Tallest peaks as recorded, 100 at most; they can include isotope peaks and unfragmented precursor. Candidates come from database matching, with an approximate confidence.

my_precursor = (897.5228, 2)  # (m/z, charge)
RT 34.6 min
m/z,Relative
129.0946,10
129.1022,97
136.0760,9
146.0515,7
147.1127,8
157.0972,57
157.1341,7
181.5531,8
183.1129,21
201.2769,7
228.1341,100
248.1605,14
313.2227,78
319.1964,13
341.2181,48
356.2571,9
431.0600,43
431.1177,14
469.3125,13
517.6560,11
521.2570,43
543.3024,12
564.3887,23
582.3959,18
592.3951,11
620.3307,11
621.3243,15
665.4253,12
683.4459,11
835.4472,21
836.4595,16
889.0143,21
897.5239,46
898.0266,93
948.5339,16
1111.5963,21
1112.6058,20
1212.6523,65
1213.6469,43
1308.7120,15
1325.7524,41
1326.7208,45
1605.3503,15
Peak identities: y1 (147.1127), y2 (248.1605), y3 (319.1964), y5 (521.2570), y6 (620.3307), y8 (835.4472), y9 (948.5339), y10 (1111.5963), y11 (1212.6523), b2 (157.0972), b3 (228.1341), b4 (341.2181), b5 (469.3125), b6 (582.3959), b7 (683.4459), y12-NH3 (1308.7120), b6-H2O (564.3887), a2 (129.1022), a4 (313.2227), prec-NH3²⁺ (889.0143), prec²⁺ (897.5239), Imm-Y (136.0760), prec²⁺ iso1 (898.0266), y10 iso1 (1112.6058), y11 iso1 (1213.6469)
First choice: VGAIKLTYISKVSDATK (confident)
Modifications: none; Molecular formula: C81H140N20O25; Calculated monoisotopic mass: 1793.0299 Da; Cleavages seen: 13 of 16; Observed mass: 1793.031 Da; Order taken from the database: V1-G2, S10-K11, S13-D14

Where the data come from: The sample under study is from Homo sapiens. enzyme=trypsin. Which fragmentation method? HCD.